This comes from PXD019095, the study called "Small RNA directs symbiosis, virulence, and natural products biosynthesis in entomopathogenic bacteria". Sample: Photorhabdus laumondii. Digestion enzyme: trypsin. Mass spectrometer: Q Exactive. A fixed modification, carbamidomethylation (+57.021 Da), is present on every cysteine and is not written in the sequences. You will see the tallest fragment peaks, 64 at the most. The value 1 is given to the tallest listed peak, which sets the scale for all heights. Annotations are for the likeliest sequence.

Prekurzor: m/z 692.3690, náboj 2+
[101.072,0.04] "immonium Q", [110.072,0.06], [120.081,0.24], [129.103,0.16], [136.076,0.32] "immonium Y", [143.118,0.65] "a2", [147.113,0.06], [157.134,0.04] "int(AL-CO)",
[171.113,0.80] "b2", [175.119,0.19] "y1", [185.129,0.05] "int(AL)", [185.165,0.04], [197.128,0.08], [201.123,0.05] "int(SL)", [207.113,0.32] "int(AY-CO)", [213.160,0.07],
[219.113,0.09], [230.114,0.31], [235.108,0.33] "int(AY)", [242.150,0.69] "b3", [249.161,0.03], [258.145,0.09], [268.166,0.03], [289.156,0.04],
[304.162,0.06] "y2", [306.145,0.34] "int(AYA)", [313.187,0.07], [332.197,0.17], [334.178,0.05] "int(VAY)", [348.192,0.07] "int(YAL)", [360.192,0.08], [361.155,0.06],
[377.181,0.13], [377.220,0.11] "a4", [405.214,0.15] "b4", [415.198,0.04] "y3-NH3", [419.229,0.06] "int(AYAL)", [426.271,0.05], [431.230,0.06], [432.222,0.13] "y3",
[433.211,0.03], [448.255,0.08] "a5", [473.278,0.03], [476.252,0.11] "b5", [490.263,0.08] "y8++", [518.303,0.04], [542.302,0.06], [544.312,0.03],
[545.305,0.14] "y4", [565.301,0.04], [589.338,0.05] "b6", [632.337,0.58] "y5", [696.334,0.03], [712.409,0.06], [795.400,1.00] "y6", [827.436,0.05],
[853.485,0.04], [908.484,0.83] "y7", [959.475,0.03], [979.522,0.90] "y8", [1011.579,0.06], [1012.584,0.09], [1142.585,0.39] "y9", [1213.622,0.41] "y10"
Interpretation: AVAYALYSLQER 0.99
Modifications: none
Formula: C63H98N16O19
Theoretical neutral mass: 1382.7194 Da
Precursor mass error: +2.9 ppm
Matched intensity: 78%
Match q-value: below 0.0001
Protein match: Large ribosomal subunit assembly factor BipA (typA, A0A6L9JPV0)
Protein positions: 502-513
Species: Photorhabdus laumondii
Measured neutral mass: 1382.723 Da
Stretches of unproven order: A1-V2